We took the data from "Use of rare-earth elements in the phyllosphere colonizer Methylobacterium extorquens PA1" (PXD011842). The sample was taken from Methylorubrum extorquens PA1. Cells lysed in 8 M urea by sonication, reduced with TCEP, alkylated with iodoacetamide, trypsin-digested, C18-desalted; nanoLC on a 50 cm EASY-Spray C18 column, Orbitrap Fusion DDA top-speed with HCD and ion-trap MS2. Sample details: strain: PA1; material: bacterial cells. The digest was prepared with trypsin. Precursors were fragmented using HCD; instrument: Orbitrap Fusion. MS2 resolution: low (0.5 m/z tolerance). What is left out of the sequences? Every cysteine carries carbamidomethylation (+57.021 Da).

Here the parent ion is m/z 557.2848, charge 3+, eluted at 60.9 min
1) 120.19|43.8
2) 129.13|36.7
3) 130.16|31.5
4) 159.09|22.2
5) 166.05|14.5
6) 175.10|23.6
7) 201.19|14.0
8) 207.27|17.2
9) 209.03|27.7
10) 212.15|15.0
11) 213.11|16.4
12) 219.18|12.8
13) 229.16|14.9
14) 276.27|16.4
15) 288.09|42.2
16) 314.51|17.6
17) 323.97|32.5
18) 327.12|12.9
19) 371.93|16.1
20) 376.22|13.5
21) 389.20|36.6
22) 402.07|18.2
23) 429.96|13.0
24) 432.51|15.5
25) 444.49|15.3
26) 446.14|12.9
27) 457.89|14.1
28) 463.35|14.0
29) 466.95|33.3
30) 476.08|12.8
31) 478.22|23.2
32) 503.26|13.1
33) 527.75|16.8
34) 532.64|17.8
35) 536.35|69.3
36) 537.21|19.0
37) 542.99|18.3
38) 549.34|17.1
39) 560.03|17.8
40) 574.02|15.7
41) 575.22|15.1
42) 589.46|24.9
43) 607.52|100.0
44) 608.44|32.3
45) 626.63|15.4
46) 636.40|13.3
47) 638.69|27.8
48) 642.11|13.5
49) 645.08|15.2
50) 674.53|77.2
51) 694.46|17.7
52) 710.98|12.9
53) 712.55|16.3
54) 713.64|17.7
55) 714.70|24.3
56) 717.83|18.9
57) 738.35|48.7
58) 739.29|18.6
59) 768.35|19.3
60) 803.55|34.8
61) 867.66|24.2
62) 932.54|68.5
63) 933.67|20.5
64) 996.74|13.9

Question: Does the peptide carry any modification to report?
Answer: Negative.

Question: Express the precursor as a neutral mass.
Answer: 1668.833 Da, where the mass equals 3 times (m/z − 1.00728).

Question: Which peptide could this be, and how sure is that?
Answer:
1. SYRAPVEEMAFTLR	0.99

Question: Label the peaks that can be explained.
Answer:
- Imm-F, 120.19
- y1, 175.10
- y2, 288.09
- y3, 389.20
- b8-H2O 2+, 457.89
- b8 2+, 466.95
- b4, 478.22
- b9 2+, 532.64
- y4, 536.35
- y4 isotope, 537.21
- y5-H2O, 589.46
- y5, 607.52
- y5 isotope, 608.44
- b6, 674.53
- y6, 738.35
- y6 isotope, 739.29
- b7, 803.55
- y7, 867.66
- b8, 932.54
- b8 isotope, 933.67

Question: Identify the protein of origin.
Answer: 3-methylmercaptopropionyl-CoA dehydrogenase (KEC54_23040, A0AAX3WFE2), residues 2 to 15.

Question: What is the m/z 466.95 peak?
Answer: The peak at m/z 466.95 is assigned to b8 2+, which represents the first 8 residues (SYRAPVEE), charge 2+.

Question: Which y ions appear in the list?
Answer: y1, y2, y3, y4, y5, y6 and y7.

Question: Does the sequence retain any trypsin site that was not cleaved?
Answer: 1 missed: after R3.